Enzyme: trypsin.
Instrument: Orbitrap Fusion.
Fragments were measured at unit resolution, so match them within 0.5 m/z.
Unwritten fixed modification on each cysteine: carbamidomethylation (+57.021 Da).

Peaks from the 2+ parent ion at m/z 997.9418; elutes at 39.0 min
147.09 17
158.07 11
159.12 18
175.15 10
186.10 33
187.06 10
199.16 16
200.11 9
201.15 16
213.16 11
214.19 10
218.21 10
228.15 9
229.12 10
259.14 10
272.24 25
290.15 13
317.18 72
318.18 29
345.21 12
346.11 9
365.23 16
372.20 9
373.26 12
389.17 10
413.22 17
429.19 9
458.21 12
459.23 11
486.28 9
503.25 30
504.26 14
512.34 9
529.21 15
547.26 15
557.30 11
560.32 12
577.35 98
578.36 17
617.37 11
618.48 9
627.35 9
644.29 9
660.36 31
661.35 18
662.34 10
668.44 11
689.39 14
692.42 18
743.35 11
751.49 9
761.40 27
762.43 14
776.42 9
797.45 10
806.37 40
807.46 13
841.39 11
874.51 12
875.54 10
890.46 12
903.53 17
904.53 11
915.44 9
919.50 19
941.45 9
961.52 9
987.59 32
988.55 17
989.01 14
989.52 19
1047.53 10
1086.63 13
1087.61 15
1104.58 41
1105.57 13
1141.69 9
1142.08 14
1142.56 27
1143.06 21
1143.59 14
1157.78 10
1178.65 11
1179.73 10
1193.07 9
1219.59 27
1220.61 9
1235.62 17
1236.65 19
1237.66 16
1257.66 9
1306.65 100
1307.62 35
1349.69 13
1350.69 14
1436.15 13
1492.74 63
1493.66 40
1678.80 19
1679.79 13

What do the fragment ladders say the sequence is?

The precursor ion (m/z 997.9418, charge 2+) has a neutral mass of 1993.869 Da.

Starting from water plus a proton (19.018), the y series reads from the C-terminus:
y1 147.09: +128.07 = K/Q
y2 218.21: +71.12 = A
y3 365.23: +147.02 = F
y5 577.35: +212.12 = a gap that may be D + P, or L/I + V (this step gives no order)
y6 692.42: +115.07 = D
y7 806.37: +113.95 = N
y8 919.50: +113.13 = L/I
y9 1047.53: +128.03 = K/Q
y10 1104.58: +57.05 = G
y11 1219.59: +115.01 = D
y12 1306.65: +87.06 = S
y13 1492.74: +186.09 = W
y14 1678.80: +186.06 = W
Subtracting the last y ion from MH+: 316.08 = a gap that may be C(+57.02) + R (this step gives no order)

b ladder from the N-terminus, baseline proton = 1.007:
b2 186.10: +185.09 = a gap that may be A + N, or G + K/Q (this step gives no order)
b3 317.18: +131.08 = M
b4 503.25: +186.07 = W
b5 689.39: +186.14 = W
b6 776.42: +87.03 = S

That gives [gap 185.09]MWWSDG(K/Q)LND[gap 212.12]FA(K/Q); these steps do not settle the rest. Read L as L or I.

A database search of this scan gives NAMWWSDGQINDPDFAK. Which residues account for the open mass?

185.09: NA, 185.080 by calculation
212.12: PD, 212.080 by calculation
Peptide mass: 1993.863 Da (calculated).

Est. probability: 99%
Ion assignments:
mz,ion
147.09,y1
158.07,a2
159.12,imm W
186.10,b2
201.15,y2-NH3
218.21,y2
317.18,b3
365.23,y3
486.28,b4-NH3
503.25,b4
560.32,y5-NH3
577.35,y5
578.36,y5 isotope
689.39,b5
692.42,y6
776.42,b6
806.37,y7
807.46,y7 isotope
919.50,y8
989.01,parent-H2O²⁺
1047.53,y9
1104.58,y10
1105.57,y10 isotope
1219.59,y11
1220.61,y11 isotope
1306.65,y12
1307.62,y12 isotope
1492.74,y13
1493.66,y13 isotope
1678.80,y14
1679.79,y14 isotope